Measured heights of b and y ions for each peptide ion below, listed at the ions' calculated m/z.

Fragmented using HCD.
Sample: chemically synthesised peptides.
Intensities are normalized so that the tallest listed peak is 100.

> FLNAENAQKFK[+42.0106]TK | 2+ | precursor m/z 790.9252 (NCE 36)
147.113	57	y1
248.160	65	y2
261.160	97	b2
375.203	86	b3
418.266	94	y3
565.334	100	y4
603.828	15	y10^2
660.849	50	y11^2
693.429	92	y5
821.488	26	y6
892.525	52	y7
1006.568	70	y8
1135.611	52	y9
1206.648	43	y10
1320.691	59	y11

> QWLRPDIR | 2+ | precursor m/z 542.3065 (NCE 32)
175.119	10	y1
288.203	100	y2
315.145	2	b2
500.283	5	y4
584.330	2	b4
796.410	70	b6
909.494	1	b7

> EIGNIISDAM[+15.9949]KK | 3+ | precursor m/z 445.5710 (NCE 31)
147.113	8	y1
243.134	11	b2
247.144	4	y4^2
275.208	8	y2
304.657	2	y5^2
348.173	19	y6^2
404.715	17	y7^2
414.198	5	b4
422.243	5	y3
461.257	7	y8^2
493.280	21	y4
518.279	2	y9^2
527.282	5	b5
546.790	13	y10^2
608.307	17	y5
695.339	100	y6
808.423	34	y7
921.507	4	y8

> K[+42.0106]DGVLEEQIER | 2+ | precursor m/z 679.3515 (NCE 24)
175.119	8	y1
286.140	31	b2
304.162	10	y2
343.161	19	b3
417.246	7	y3
442.230	39	b4
545.304	12	y4
555.314	11	b5
674.347	25	y5
684.356	7	b6
803.389	47	y6
813.399	3	b7
916.473	100	y7
941.457	3	b8
1015.542	9	y8
1054.542	4	b9
1072.563	42	y9
1183.584	4	b10
1187.590	19	y10

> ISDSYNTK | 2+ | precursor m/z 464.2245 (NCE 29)
147.113	19	y1
201.123	26	b2
248.160	15	y2
263.137	1	y4^2
362.203	19	y3
525.267	6	y4
612.299	28	y5
727.326	46	y6
814.358	100	y7

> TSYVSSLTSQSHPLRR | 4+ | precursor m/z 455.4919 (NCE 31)
175.119	20	y1
189.087	11	b2
271.182	2	y4^2
352.150	8	b3
383.228	9	y6^2
447.257	16	y7^2
451.219	6	b4
490.773	60	y8^2
541.297	100	y9^2
597.839	17	y10^2
641.355	12	y11^2
684.871	41	y12^2
734.405	7	y13^2

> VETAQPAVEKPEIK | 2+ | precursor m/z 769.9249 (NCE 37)
147.113	10	y1
229.118	54	b2
260.197	20	y2
330.166	31	b3
401.203	11	b4
457.271	1	y8^2
486.292	74	y4
505.798	12	y9^2
529.262	3	b5
614.387	22	y5
640.330	1	b12^2
743.430	17	y6
842.498	10	y7
913.535	11	y8
1010.588	100	y9
1138.647	3	y10
1150.610	3	b11
1209.684	4	y11
1310.731	4	y12